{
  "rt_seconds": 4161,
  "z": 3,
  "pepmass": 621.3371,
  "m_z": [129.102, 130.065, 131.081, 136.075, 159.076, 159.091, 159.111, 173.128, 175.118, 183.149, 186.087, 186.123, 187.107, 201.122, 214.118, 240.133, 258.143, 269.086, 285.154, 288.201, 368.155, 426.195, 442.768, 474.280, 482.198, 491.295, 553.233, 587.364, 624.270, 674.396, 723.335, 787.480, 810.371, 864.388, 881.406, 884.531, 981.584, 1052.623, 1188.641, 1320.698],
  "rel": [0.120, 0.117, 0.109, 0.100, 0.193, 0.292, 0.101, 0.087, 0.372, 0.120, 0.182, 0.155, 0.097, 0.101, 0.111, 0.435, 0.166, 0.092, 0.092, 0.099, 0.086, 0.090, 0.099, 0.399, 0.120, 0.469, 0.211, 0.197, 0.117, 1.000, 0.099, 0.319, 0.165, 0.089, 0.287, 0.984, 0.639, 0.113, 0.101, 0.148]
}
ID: ASVANVDH[Oxidation]APPLSIWLR
How sure: leaning, 75%
Peak assignments:
- y1, 175.118
- y2, 288.201
- y3, 474.280
- y4, 587.364
- y5, 674.396
- y6, 787.480
- y7, 884.531
- y7++, 442.768
- y8, 981.584
- y8++, 491.295
- y9, 1052.623
- y11, 1320.698
- b2, 159.076
- b3, 258.143
- b8, 810.371
- b9, 881.406
- y10-NH3, 1188.641
- b3-H2O, 240.133
- b5-NH3, 426.195
- b9-NH3, 864.388
- a2, 131.081
- int. SV-CO, 159.111
- int. LS-CO, 173.128
- int. AN, 186.087
- int. NV-CO, 186.123
- int. SV, 187.107
- int. LS, 201.122
- int. NV, 214.118
- int. DH[Oxidation], 269.086
- int. VAN, 285.154
- int. VDH[Oxidation], 368.155
- int. NVDH[Oxidation], 482.198
- imm(W), 159.091

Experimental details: The origin of the sample is Phaeodactylum tricornutum. The peptides result from digestion with trypsin. Instrument used: Q Exactive Plus.